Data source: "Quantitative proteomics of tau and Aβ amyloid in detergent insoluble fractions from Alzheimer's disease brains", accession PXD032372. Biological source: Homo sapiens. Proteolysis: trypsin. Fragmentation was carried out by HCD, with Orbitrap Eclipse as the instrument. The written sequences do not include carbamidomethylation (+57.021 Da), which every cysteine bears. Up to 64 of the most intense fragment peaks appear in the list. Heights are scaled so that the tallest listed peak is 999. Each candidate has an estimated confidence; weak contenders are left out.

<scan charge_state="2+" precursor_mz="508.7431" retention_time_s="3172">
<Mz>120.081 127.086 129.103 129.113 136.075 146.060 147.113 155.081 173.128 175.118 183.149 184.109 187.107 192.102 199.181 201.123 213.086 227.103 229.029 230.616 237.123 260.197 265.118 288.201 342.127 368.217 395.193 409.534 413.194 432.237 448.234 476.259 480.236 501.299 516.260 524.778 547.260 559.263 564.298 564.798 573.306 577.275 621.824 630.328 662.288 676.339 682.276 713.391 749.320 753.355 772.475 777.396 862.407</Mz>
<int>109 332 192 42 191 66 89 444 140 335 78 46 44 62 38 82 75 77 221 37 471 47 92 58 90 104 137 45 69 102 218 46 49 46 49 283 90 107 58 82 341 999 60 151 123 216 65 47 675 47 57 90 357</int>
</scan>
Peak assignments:
749.320: y6
155.081: b2
862.407: y7
175.118: y1
127.086: a2
662.288: y5
432.237: y3
547.260: y4
480.236: y8^2
129.113: imm R
First choice: GPLSDDWAR [very strong, 99%]
Mods: none
Formula: C44H65N13O15
Theoretical neutral mass: 1015.4723 Da
Mass error: -0.7 ppm
Matched intensity: 31%
Cleavages seen: 7 of 8
Protein: Membrane-associated phosphatidylinositol transfer protein 1 (PITPNM1, O00562)
Position in protein: 170-178
Species: Homo sapiens
Measured neutral mass: 1015.472 Da